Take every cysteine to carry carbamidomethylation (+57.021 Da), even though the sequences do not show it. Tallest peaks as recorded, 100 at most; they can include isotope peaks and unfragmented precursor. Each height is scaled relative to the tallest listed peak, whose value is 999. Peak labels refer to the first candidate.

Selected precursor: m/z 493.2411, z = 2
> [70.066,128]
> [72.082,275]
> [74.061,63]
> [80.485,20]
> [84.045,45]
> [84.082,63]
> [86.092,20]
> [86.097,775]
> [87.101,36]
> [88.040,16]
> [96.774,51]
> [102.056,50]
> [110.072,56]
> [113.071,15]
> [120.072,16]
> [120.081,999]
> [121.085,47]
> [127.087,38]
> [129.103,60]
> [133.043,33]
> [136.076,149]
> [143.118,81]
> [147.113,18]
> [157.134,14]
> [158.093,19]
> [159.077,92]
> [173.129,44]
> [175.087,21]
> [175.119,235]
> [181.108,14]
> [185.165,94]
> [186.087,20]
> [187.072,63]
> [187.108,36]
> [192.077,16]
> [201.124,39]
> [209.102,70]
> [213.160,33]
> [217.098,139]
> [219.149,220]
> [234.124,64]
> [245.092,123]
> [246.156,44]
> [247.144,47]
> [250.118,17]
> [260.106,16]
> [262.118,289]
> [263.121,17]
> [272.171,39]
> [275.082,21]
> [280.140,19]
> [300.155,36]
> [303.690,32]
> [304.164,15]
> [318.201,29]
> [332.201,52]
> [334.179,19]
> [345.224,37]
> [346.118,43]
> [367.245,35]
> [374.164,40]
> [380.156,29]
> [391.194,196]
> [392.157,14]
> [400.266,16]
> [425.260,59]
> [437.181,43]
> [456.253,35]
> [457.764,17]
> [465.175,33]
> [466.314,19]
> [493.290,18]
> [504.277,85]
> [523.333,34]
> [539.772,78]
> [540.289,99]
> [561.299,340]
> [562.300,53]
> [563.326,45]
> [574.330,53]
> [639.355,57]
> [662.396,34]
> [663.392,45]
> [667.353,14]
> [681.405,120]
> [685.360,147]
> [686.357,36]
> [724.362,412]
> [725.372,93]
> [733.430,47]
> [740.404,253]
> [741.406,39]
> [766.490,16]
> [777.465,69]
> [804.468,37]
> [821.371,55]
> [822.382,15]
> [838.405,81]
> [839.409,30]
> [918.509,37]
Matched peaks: 175.119 y1 +R, 304.164 y2 +E, 391.194 y3 +S, 504.277 y4 +I, 561.299 y5 +G, 724.362 y6 +Y, 838.405 y7 +N, 262.118 b2 +FN, 158.093 y1-NH3, 374.164 y3-NH3, 821.371 y7-NH3, 245.092 b2-NH3, 465.175 b4-NH3, 234.124 a2, 173.129 internal-IS-CO, 201.124 internal-IS, 334.179 internal-YGI, 84.045 imm. E-H2O, 86.097 imm. L/I, 102.056 imm. E, 120.081 imm. F, 136.076 imm. Y, 87.101 imm. L/I iso1, 121.085 imm. F iso1, 263.121 b2 iso1, 562.300 y5 iso1, 725.372 y6 iso1, 839.409 y7 iso1
Best match: FNYGISER (confidence 0.65); FNYGLSER (confidence 0.30)
These differ only by I and L, which have the same mass.

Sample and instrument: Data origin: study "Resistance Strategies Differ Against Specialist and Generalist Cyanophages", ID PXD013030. The study examines how naturally resistant marine Synechococcus cyanobacteria resist infection by specialist and generalist cyanophages, and whether resistance acts outside the cell (blocking entry) or inside it (arrest during infection). Proteomics was run on cyanobacterial cultures infected with cyanophages, plus an uninfected culture. Recorded for this sample: organism: Synechococcus; treatment: cyanophage infection. Protein cleavage by trypsin. Instrument: Q Exactive; fragmentation: HCD.